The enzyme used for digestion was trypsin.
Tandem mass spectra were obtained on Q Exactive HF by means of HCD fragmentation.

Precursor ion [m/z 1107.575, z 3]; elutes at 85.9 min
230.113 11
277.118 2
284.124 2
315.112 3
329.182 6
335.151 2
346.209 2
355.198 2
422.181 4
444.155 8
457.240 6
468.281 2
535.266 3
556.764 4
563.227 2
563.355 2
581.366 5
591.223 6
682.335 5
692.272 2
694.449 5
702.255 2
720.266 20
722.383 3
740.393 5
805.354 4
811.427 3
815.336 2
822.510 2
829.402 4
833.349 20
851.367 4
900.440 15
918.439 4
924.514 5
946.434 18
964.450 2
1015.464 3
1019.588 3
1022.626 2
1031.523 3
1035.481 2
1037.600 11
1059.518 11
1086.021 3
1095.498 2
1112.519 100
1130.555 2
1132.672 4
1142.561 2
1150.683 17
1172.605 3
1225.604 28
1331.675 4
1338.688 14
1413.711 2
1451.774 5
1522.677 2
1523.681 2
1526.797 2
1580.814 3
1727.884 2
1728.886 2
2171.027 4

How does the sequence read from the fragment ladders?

Precursor record: m/z 1107.575 | charge 3+ | neutral mass 3319.703 Da.

y ladder from the C-terminus, baseline water + proton = 19.018:
y2 335.151: +316.133 = a gap consistent with C(+57.02) + R
y3 422.181: +87.030 = S
y4 535.266: +113.085 = L/I
y5 682.335: +147.069 = F
y6 829.402: +147.067 = F
y7 900.440: +71.038 = A
y8 1015.464: +115.024 = D
y9 1112.519: +97.055 = P
y10 1225.604: +113.085 = L/I
y11 1338.688: +113.084 = L/I
y12 1451.774: +113.086 = L/I
y13 1580.814: +129.040 = E
y14 1727.884: +147.070 = F
y? 2171.027: +443.143 = a stretch that the mass alone does not identify
Going from the last y ion to the whole peptide (MH+): 1149.68 = a stretch that the mass alone does not identify

The b ions, taken from the N-terminus, build up from a proton (1.007):
b2 230.113: +229.106 = a gap consistent with Q + T
b3 329.182: +99.069 = V
b4 457.240: +128.058 = Q
b? 740.393: +283.153 = a stretch that the mass alone does not identify
b? 811.427: +71.034 = A
b? 924.514: +113.087 = L/I
b? 1037.600: +113.086 = L/I
b? 1150.683: +113.083 = L/I

Together the steps give (229.106 Da)VQ(283.153 Da)ALLL(443.143 Da)FELLLPDAFFLS(316.133 Da), with each open stretch written as its mass. L stands for leucine or isoleucine, which have the same mass.

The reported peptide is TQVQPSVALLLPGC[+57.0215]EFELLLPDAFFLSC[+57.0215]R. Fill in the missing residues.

- TQ: calculated 229.106, observed 229.106
- PSV: calculated 283.153, observed 283.153
- PGC[+57.0215]E: calculated 443.147, observed 443.143
- C[+57.0215]R: calculated 316.132, observed 316.133
Its calculated mass is 3319.698 Da, and the precursor gives 3319.703.

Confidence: 99%
Fragment annotation: y(2) = 335.15, y(3) = 422.18, y(4) = 535.27, y(5) = 682.34, y(6) = 829.40, y(7) = 900.44, y(8) = 1015.46, y(9) = 1112.52, y(9)++ = 556.76, y(10) = 1225.60, y(11) = 1338.69, y(12) = 1451.77, y(13) = 1580.81, y(14) = 1727.88, y(18) = 2171.03, y(18)++ = 1086.02, y(19)++ = 1142.56, b(2) = 230.11, b(3) = 329.18, b(4) = 457.24, b(7) = 740.39, b(8) = 811.43, b(9) = 924.51, b(10) = 1037.60, b(11) = 1150.68, y(9)-NH3 = 1095.50, b(7)-H2O = 722.38, b(10)-H2O = 1019.59, b(11)-H2O = 1132.67, int. EF = 277.12, int. PDA = 284.12, int. PGC[+57.0215] = 315.11, int. PSVA = 355.20, int. PGC[+57.0215]E = 444.16, int. PSVAL = 468.28, int. PSVALL = 581.37, int. PGC[+57.0215]EF = 591.22, int. PGC[+57.0215]EFE = 720.27, y(14) 13C = 1728.89